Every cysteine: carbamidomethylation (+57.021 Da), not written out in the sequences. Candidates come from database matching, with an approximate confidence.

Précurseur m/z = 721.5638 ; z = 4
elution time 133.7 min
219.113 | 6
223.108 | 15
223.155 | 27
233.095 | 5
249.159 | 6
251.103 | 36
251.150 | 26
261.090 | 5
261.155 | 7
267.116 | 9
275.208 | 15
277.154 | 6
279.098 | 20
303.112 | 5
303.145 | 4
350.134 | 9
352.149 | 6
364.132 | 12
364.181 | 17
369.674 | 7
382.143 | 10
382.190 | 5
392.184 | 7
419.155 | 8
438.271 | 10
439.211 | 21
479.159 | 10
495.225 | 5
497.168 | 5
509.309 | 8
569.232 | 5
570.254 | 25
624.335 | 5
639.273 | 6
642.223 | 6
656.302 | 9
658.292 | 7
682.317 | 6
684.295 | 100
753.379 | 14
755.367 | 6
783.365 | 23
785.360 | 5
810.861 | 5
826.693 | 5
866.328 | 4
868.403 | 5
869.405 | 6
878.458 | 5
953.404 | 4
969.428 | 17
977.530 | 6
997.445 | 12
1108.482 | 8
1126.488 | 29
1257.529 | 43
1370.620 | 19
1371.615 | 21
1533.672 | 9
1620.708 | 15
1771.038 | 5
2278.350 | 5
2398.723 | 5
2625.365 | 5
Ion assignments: 223.11 (SY-CO internal), 223.16 (a2), 233.10 (ME-CO internal), 249.16 (YL-CO internal), 251.10 (SY internal), 251.15 (b2), 261.09 (ME internal), 275.21 (y2), 277.15 (YL internal), 279.10 (DY internal), 303.11 (GMN internal), 350.13 (ADY internal), 364.13 (YMS-H2O internal), 364.18 (b3-H2O), 382.14 (YMS internal), 382.19 (b3), 392.18 (b7++), 438.27 (y3), 439.21 (b4), 495.23 (MSYL internal), 497.17 (DYMS internal), 509.31 (y4), 570.25 (b5), 624.34 (y5), 656.30 (a6), 684.30 (b6), 753.38 (y6), 755.37 (a7), 783.37 (b7), 810.86 (y13++), 868.40 (y7), 969.43 (b9), 997.45 (y8), 1108.48 (y9-H2O), 1126.49 (y9), 1257.53 (y10), 1370.62 (y11), 1371.62 (y11 iso1), 1533.67 (y12), 1620.71 (y13)
Ranked matches:
  HIMGMNVADYMSYLMEEDEDAYKK (prob. 99%)
Monoisotopic mass: 2882.2271 Da
Mass error: -0.4 ppm
Explained intensity: 82%
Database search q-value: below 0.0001
Precursor neutral mass: 2882.226 Da

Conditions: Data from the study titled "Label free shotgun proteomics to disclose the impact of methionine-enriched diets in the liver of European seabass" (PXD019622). Organism: Dicentrarchus labrax. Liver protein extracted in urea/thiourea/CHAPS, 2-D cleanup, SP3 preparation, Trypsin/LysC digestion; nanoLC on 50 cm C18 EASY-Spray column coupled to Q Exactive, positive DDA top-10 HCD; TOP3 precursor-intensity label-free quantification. Recorded for this sample: material: liver; time: 85 days of feeding. Digestion protease: trypsin. The instrument in this experiment was Q Exactive.